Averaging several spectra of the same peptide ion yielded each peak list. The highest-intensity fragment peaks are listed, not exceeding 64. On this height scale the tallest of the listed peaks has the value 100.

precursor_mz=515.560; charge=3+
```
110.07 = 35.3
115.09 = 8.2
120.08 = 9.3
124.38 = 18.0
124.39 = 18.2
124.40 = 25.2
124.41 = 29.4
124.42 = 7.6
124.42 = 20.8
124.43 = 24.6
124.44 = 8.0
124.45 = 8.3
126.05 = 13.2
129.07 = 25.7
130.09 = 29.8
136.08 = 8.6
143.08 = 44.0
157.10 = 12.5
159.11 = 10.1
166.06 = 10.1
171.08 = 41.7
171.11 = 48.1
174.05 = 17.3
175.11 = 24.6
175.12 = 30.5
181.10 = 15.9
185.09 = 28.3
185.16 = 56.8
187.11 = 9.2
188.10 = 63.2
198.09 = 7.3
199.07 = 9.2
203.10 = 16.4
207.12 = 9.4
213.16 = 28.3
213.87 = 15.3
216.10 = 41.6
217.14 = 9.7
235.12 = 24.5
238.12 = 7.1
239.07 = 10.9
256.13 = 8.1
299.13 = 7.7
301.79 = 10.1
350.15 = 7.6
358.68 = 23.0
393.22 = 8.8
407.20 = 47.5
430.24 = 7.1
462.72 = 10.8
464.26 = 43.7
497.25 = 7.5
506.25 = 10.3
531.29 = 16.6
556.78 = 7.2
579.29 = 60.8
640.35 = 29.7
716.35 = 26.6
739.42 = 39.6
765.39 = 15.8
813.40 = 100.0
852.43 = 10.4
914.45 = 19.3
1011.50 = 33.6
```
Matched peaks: 110.07 -> Imm-H, 120.08 -> Imm-F, 175.12 -> y1, 350.15 -> internal-PHD, 358.68 -> y6++, 393.22 -> y3, 407.20 -> y7++, 464.26 -> y4, 497.25 -> y9-H2O++, 506.25 -> y9++, 556.78 -> y10++, 579.29 -> y5, 716.35 -> y6, 813.40 -> y7, 914.45 -> y8, 1011.50 -> y9
Possible sequences:
#1 NH(+79.97)TTPTPHDAAFR | 98%
Modifications: phosphorylation on H2; Formula: C63H94N21O23P; Theoretical neutral mass: 1543.6569 Da

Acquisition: Organism: Escherichia coli. The technique used to fragment the peptides was HCD.